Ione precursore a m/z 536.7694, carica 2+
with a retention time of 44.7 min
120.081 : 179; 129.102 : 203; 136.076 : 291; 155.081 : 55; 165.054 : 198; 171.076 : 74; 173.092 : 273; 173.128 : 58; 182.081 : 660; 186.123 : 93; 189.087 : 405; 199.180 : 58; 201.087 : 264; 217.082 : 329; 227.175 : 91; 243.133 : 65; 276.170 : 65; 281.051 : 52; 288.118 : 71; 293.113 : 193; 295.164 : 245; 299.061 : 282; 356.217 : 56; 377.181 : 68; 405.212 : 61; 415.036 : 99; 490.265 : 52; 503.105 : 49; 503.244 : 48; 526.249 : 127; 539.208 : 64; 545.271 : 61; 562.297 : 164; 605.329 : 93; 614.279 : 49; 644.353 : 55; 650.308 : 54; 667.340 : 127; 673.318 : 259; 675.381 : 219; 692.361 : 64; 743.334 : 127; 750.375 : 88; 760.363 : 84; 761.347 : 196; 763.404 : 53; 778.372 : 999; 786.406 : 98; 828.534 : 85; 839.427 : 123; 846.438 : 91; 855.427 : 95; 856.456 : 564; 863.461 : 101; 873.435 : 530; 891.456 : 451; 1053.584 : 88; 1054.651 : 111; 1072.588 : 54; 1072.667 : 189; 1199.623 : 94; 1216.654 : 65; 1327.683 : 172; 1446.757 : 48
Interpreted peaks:
imm(F): 120.081
imm(Y): 136.076
y1: 182.081
int GK: 186.123
a2: 189.087
b2: 217.082
y2: 295.164
int TFQ: 377.181
y3-H2O: 405.212
int TFQL: 490.265
b5: 503.244
b6: 650.308
a7: 750.375
b7-H2O: 760.363
b7-NH3: 761.347
b7: 778.372
y7-NH3: 839.427
y7: 856.456
a8: 863.461
b8: 891.456
Putative peptide: SEGKTFQLY
Match probability: 99%
Molecular formula: C49H73N11O16 | Explained intensity: 49% | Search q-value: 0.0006 | Organism: Homo sapiens | Precursor neutral mass: 1071.524 Da | Order taken from the database: S1-E2, G3-T5
Apparently also in the isolation window: AESLFKESY, 2+, precursor 537.26. Ions: b2 201.087, b3 288.118, y4 526.249, y5 673.318, y6 786.406, y7 873.435

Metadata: Species: Homo sapiens. Cells lysed, HLA-I complexes immunoprecipitated with W6/32, peptides acid-eluted, RP-HPLC fractionated (odd/even pools without beta2-microglobulin), label-free LC-MS/MS on Orbitrap Fusion Lumos with de novo sequencing. Experimental condition: strain: C8166; material: T cell line cells; treatment: uninfected; extract: HLA class I-bound peptides (W6/32 immunoprecipitation). Enzyme field: none; sample not digested. Instrument used: Orbitrap Fusion Lumos.